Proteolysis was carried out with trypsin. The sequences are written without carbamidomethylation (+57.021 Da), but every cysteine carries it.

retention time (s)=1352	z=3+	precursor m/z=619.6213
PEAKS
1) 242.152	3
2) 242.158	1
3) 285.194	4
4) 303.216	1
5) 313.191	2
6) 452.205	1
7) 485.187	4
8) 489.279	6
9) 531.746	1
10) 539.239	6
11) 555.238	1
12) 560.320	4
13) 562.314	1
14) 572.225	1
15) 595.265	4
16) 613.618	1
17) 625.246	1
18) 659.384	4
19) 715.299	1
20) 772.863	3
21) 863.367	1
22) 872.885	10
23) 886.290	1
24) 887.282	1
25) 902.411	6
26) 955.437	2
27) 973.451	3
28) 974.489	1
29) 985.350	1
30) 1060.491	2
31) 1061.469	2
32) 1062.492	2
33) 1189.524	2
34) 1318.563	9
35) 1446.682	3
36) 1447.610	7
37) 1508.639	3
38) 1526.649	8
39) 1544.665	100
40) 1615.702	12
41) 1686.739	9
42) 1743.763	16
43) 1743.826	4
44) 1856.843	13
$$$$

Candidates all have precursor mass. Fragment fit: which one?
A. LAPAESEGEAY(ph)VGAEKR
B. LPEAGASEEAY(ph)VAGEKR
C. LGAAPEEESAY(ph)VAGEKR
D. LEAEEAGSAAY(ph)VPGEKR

Answer: C, LGAAPEEESAY(ph)VAGEKR. The matched b and y ions number 7 for A, 9 for B, 18 for C and 3 for D.

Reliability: 0.99
Fragment matches: b3 = 242.152 | a4 = 285.194 | y2 = 303.216 | b4 = 313.191 | internal PEEE = 485.187 | y4 = 489.279 | y14^3 = 539.239 | y5 = 560.320 | internal PEEES = 572.225 | y10^2 = 595.265 | precursor-H2O^3 = 613.618 | y6 = 659.384 | y12-H2O^2 = 715.299 | y7 = 902.411 | b10 = 955.437 | y8 = 973.451 | y9 = 1060.491 | y10 = 1189.524 | y11 = 1318.563 | y12 = 1447.610 | y13-H2O = 1526.649 | y13 = 1544.665 | y14 = 1615.702 | y15 = 1686.739 | y16 = 1743.763 | precursor = 1856.843